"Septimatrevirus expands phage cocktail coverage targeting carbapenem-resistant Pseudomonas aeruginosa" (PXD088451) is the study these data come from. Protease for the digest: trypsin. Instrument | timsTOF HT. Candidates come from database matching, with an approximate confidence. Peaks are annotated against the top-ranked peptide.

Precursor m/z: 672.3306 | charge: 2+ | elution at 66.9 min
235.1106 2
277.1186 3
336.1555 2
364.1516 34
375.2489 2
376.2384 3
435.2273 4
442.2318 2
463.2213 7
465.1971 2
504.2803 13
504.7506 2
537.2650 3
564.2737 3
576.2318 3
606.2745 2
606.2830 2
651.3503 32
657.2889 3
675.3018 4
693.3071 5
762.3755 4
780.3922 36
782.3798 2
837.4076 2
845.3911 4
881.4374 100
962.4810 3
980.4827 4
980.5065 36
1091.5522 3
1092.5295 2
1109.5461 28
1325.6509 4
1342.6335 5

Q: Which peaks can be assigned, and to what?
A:
b2: 235.11
internal FE: 277.12
a3: 336.16
b3: 364.15
a4: 435.23
b4: 463.22
y4: 504.28
b5: 564.27
y5: 651.35
b6-H2O: 675.30
b6: 693.31
y6-H2O: 762.38
y6: 780.39
y7: 881.44
y8: 980.51
y9-H2O: 1091.55
y9-NH3: 1092.53
y9: 1109.55

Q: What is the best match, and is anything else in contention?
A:
1. SFEVTEFEVTR [very strong, 99%]

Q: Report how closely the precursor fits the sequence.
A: Compared with the calculated m/z (672.3275), the error amounts to +4.6 ppm.